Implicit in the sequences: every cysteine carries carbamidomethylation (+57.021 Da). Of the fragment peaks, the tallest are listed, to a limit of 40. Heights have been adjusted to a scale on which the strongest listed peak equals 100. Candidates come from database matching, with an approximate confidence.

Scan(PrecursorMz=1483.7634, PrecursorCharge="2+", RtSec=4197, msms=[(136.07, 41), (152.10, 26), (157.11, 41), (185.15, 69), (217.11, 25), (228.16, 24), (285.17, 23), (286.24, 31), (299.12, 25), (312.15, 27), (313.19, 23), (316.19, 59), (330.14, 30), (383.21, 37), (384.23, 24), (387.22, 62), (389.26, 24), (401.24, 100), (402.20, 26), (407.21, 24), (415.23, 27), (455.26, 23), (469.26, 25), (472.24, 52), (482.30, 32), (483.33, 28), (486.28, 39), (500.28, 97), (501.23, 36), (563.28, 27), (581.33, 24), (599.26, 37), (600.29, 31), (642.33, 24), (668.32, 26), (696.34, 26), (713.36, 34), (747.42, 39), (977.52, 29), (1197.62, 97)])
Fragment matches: 136.07 = Y immonium | 157.11 = a2 | 185.15 = b2 | 286.24 = b3 | 383.21 = b4-18 | 389.26 = y3-18 | 401.24 = b4 | 402.20 = b4 iso1 | 407.21 = y3 | 472.24 = a5 | 482.30 = b5-18 | 500.28 = b5 | 501.23 = b5 iso1 | 563.28 = y4 | 581.33 = b6-18 | 599.26 = b6 | 696.34 = b7-17 | 713.36 = b7 | 747.42 = y6 | 977.52 = y8 | 1197.62 = b13
Candidates, best first:
- AITDVVNIGIGGSDLGPYM(+15.99)VTEALRPYK as its M+1 isotope: 30%
- AITDVVN(+0.98)IGIGGSDLGPYM(+15.99)VTEALRPYK: 5%

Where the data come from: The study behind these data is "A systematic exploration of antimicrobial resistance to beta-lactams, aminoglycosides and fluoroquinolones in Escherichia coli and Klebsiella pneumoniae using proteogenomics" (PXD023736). Sample species: Escherichia coli. The sample: material: cell pellet; medium: Mueller-Hinton II broth; time: overnight culture. Enzyme used for proteolysis: trypsin. Acquisition: HCD on Orbitrap Fusion Lumos. Fragment tolerance: 0.5 m/z.